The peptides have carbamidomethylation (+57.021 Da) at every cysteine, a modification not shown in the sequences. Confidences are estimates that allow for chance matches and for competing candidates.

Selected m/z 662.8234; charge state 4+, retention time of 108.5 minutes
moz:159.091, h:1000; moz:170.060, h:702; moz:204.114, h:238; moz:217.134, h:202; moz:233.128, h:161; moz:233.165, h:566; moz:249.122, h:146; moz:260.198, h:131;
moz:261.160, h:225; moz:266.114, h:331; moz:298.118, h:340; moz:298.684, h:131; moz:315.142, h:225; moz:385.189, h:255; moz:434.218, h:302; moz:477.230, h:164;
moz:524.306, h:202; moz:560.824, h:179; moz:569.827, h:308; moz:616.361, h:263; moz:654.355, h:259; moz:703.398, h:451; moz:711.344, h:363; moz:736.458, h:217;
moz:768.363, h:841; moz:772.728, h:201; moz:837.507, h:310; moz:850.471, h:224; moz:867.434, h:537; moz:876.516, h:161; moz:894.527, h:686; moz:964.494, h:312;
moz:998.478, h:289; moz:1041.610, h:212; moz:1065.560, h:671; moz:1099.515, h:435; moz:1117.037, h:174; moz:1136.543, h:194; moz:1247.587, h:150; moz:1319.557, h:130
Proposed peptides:
1. WQTAGMFRPFVEVTMVGPHQSDK - 90%
PTMs: none
Chemical formula: C119H178N32O33S2
Share of listed intensity explained: 38%
Cleavages seen: 8 of 22
Protein match: Protein unc-13 homolog B (UNC13B, O14795)
Neutral mass: 2647.264 Da
Peak identities:
W immonium 159.091
y(7) 768.363
y(8) 867.434
y(10) 1099.515
y(6) 711.344
b(2)-NH3 298.118
y(8) 2+ 434.218
y(9) 998.478
int MVGP 385.189
b(2) 315.142
y(20) 2+ 1117.037
y(4) 477.230
Probably co-isolated: LFTNFSGADLLK (2+, m/z 663.36): y(2) 260.198, b(2) 261.160, y(6) 616.361, y(7) 703.398, y(8) 850.471, y(10) 1065.560

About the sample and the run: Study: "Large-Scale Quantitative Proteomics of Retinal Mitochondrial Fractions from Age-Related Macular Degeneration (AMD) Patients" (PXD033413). organism=Homo sapiens. Experimental condition: material: retinal pigment epithelium, organelle-enriched fraction; clinical group: no AMD (Minnesota Grading System stage 1). The protease used was trypsin. Instrument used: Orbitrap Fusion Lumos.